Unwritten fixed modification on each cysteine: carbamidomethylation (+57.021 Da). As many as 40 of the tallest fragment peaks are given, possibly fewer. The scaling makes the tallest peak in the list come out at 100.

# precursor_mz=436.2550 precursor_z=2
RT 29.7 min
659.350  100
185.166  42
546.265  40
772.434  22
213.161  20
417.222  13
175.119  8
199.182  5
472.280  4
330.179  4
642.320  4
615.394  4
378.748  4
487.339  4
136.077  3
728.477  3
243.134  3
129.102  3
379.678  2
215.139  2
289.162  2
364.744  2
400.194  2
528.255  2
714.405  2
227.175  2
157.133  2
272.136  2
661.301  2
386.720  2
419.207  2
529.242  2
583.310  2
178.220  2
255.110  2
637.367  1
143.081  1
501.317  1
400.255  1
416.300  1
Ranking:
* VLIEQNR (0.99)
Molecular formula: C37H66N12O12 | Precursor mass error: +3.6 ppm | Matched intensity: 85% | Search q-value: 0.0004 | Observed mass: 870.495 Da
Labelled peaks:
mz,ion
659.35,y5
185.17,a2
546.27,y4
772.43,y6
213.16,b2
417.22,y3
175.12,y1
199.18,LI-CO internal
330.18,y5++
642.32,y5-NH3
243.13,IE internal
215.14,IE-CO internal
289.16,y2
400.19,y3-NH3
528.26,y4-H2O
227.18,LI internal
272.14,y2-NH3
386.72,y6++
529.24,y4-NH3

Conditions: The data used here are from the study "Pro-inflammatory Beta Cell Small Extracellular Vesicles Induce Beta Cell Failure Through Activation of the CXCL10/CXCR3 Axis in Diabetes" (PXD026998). The sample analysed here came from Mus musculus. Conditions of this sample: strain: MIN6; material: small extracellular vesicles from beta cells. The proteins were cleaved with trypsin. How were the spectra acquired? On Orbitrap Fusion Lumos, using HCD.